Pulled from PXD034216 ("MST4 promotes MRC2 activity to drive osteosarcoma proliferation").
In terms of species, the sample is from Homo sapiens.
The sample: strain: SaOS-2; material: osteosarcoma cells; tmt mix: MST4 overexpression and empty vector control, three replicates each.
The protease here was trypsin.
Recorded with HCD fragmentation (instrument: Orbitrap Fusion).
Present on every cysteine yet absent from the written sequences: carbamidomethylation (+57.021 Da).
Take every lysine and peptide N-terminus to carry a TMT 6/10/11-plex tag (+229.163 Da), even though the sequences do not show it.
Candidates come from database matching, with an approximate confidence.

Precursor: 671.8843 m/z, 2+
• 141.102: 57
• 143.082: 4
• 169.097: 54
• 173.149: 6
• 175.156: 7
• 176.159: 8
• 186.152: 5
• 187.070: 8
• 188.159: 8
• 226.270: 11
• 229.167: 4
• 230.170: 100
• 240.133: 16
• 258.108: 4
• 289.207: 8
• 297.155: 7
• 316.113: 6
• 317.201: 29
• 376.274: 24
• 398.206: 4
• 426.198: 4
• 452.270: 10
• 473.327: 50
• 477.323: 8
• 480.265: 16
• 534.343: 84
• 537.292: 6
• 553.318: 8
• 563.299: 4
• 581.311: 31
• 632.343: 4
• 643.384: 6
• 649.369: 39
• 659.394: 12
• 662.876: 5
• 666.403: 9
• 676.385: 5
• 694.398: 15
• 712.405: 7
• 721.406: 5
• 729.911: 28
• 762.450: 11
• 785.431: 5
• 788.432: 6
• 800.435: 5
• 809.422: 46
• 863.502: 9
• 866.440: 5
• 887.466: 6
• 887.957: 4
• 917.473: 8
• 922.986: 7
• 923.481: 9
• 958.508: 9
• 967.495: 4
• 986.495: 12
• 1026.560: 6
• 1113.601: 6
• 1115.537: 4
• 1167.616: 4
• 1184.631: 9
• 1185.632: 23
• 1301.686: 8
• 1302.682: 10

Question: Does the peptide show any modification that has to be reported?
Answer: Yes. Reportable: deamidation on N5.

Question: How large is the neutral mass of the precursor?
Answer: 1341.754 Da, i.e. (m/z − 1.00728) × 2.

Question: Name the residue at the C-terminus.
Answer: Lysine (K)

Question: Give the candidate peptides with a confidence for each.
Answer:
- SYTLN(+0.98)GTK (99%)

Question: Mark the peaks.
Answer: 230.17 is whole tag | 534.34 is y3 | 809.42 is b5 | 649.37 is y4 | 581.31 is b3 | 317.20 is b1 | 376.27 is y1 | 480.27 is b2 | 694.40 is b4 | 762.45 is y5 | 452.27 is a2 | 863.50 is y6 | 666.40 is a4 | 289.21 is a1 | 477.32 is y2 | 553.32 is a3 | 1026.56 is y7 | 676.39 is b4-H2O | 866.44 is b6 | 662.88 is precursor-H2O^2+ | 967.50 is b7 | 563.30 is b3-H2O | 632.34 is y4-NH3

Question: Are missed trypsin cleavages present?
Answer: There are none.

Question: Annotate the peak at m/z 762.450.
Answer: That's y5 at m/z 762.450, in other words the last 5 residues (LNGTK), charge 1+.

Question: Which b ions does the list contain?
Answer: b1, b2, b3, b4, b5, b6 and b7.